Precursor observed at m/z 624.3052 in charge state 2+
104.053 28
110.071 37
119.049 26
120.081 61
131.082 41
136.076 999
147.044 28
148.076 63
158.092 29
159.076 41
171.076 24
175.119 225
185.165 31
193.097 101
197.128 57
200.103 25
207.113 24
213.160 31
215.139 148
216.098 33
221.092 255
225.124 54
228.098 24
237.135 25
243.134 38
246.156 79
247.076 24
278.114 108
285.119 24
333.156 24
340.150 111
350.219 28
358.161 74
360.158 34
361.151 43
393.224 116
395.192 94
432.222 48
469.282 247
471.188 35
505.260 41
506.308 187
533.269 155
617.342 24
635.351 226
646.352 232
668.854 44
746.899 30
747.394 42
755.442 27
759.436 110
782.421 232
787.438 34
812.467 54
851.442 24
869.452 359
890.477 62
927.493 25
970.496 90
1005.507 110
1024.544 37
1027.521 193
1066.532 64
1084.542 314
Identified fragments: 175.119 is y1 +R, 246.156 is y2 +A, 393.224 is y3 +F, 506.308 is y4 +L, 635.351 is y5 +E, 782.421 is y6 +F, 869.452 is y7 +S, 970.496 is y8 +T, 1027.521 is y9 +G, 1084.542 is y10 +G, 221.092 is b2 +YG, 278.114 is b3 +G, 158.092 is y1-NH3, 617.342 is y5-H2O, 851.442 is y7-H2O, 505.260 is y9-H2O 2+, 1066.532 is y10-H2O, 361.151 is b4-H2O, 193.097 is a2, 131.082 is int GT-CO, 159.076 is int GT, 215.139 is int EL-CO, 216.098 is int GGT, 225.124 is int EL-H2O, 243.134 is int EL, 120.081 is Imm-F, 136.076 is Imm-Y
ID: YGGTSFELFAR [secure, 99%]
Modified residues: none; Molecular formula: C58H82N14O17; Precursor error: -1.9 ppm; Taxon: Frankia alni; Stretches of unproven order: none

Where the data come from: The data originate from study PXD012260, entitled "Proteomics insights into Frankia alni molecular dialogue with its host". organism=Frankia alni ACN14a. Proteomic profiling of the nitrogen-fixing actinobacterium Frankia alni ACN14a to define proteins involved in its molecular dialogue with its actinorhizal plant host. Conditions of this sample: strain: ACN14a. The proteins were cleaved with trypsin. The spectra were recorded on Q Exactive.